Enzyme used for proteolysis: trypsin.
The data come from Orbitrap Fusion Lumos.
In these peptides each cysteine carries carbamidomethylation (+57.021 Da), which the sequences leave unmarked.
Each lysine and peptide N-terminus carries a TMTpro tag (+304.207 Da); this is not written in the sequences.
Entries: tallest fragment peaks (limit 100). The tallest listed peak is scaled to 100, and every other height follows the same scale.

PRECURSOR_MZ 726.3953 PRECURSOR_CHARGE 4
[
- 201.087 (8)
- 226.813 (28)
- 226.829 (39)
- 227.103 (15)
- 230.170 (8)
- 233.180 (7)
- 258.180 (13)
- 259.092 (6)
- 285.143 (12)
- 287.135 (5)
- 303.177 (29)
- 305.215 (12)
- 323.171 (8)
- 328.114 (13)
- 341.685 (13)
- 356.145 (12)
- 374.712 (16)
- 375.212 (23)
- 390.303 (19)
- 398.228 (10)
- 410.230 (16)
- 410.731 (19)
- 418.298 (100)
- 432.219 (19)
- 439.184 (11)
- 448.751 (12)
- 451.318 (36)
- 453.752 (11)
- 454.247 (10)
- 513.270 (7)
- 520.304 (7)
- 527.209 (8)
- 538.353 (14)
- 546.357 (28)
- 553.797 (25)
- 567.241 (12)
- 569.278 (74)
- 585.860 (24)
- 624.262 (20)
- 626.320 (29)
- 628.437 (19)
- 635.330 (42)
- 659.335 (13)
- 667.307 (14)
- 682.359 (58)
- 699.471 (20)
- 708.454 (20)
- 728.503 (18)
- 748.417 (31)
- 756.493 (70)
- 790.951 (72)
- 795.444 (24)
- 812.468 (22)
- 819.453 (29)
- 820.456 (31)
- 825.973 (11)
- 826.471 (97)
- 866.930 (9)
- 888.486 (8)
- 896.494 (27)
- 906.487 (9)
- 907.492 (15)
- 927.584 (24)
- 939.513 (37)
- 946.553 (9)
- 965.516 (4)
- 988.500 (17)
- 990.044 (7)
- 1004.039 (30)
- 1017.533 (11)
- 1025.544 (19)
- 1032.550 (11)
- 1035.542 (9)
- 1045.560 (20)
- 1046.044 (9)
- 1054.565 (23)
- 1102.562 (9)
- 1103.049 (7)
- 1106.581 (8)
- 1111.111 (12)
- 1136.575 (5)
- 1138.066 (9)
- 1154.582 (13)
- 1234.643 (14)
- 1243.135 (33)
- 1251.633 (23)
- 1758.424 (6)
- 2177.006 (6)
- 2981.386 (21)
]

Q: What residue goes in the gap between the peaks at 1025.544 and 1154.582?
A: The spacing of 129.038 matches glutamate (E), whose residue mass is 129.043.

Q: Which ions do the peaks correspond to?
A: 303.177 -> y2, 432.219 -> y3, 569.278 -> y4, 285.143 -> y4++, 682.359 -> y5, 341.685 -> y5++, 795.444 -> y6, 398.228 -> y6++, 896.494 -> y7, 448.751 -> y7++, 1025.544 -> y8, 513.270 -> y8++, 1154.582 -> y9, 1251.633 -> y10, 626.320 -> y10++, 866.930 -> y15++, 988.500 -> y17++, 659.335 -> y17+++, 1102.562 -> y19++, 1138.066 -> y20++, 1243.135 -> y22++, 418.298 -> b1, 628.437 -> b3, 699.471 -> b4, 927.584 -> b6, 585.860 -> b8++, 790.951 -> b12++, 826.471 -> b13++, 939.513 -> b15++, 1004.039 -> b16++, 1054.565 -> b17++, 1111.111 -> b18++, 1136.575 -> y9-H2O, 1045.560 -> b17-H2O++, 1046.044 -> b17-NH3++, 390.303 -> a1, 201.087 -> internal EA, 227.103 -> internal PE, 259.092 -> internal EE, 356.145 -> internal PEE, 305.215 -> tag ion

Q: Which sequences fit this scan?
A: LPLALDSRPPSEAPEETLLHEQR, secure

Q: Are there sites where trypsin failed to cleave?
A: No site was missed.

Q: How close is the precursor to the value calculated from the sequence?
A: A theoretical m/z of 726.3953 puts the error at 0.0 ppm.

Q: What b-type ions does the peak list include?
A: b1, b3, b4, b6, b8, b12, b13, b15, b16, b17 and b18.

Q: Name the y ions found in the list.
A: y2, y3, y4, y5, y6, y7, y8, y9, y10, y15, y17, y19, y20 and y22.